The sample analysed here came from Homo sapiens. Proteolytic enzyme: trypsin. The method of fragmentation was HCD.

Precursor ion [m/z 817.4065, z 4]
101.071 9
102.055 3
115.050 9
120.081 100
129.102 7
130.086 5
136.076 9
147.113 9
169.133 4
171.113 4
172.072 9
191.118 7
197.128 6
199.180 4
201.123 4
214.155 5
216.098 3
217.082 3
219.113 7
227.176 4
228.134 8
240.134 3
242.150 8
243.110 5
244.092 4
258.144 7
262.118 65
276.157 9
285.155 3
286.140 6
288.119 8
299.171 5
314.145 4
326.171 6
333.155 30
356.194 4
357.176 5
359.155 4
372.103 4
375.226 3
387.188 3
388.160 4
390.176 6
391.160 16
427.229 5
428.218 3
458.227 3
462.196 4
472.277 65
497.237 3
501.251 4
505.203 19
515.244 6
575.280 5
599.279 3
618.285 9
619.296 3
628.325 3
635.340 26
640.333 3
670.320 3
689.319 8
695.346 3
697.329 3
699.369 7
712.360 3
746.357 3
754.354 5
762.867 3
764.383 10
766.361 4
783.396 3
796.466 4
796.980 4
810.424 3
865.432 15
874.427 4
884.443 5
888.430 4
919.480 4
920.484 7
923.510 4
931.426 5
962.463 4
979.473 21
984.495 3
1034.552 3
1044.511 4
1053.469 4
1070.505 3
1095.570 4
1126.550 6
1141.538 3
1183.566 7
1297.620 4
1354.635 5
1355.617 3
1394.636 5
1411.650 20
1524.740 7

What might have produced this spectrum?
(+43.01)-AFAGDIANQLATDAVQILGGNGFNTEYPVEK
Match probability: 0.99

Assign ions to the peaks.
y1 +K (147.113); y2 +E (276.157); y3 +V (375.226); y4 +P (472.277); y5 +Y (635.340); y6 +E (764.383); y7 +T (865.432); y8 +N (979.473); y9 +F (1126.550); y10 +G (1183.566); y11 +N (1297.620); y12 +G (1354.635); y13 +G (1411.650); y14 +L (1524.740); y14^2 (762.867); b1 +(+43.01)-A (115.050); b2 +F (262.118); b3 +A (333.155); b4 +G (390.176); b5 +D (505.203); b6 +I (618.285); b7 +A (689.319); b9 +NQ (931.426); b10 +L (1044.511); y1-H2O (129.102); y1-NH3 (130.086); y2-H2O (258.144); y13-NH3 (1394.636); y13-H2O^2 (697.329); y14-NH3^2 (754.354); y16-H2O^2 (874.427); int. PV-CO (169.133); int. AV (171.113); int. GN (172.072); int. FA-CO (191.118); int. PV (197.128); int. IL-CO (199.180); int. QL-CO (214.155); int. NT (216.098); int. TD (217.082); int. FA (219.113); int. IL (227.176); int. VQ (228.134); int. QL (242.150); int. NQ (243.110); int. AGD (244.092); int. GDI (286.140); int. ATD (288.119); int. IAN (299.171); int. ANQ (314.145); int. PVE (326.171); int. NQL (356.194); int. AGDI (357.176); int. ATDA (359.155); int. TDAV (387.188); int. FAGD (391.160); int. IANQ (427.229); immonium Q (101.071); immonium E (102.055); immonium F (120.081); immonium Y (136.076)

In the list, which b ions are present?
b1, b2, b3, b4, b5, b6, b7, b9 and b10.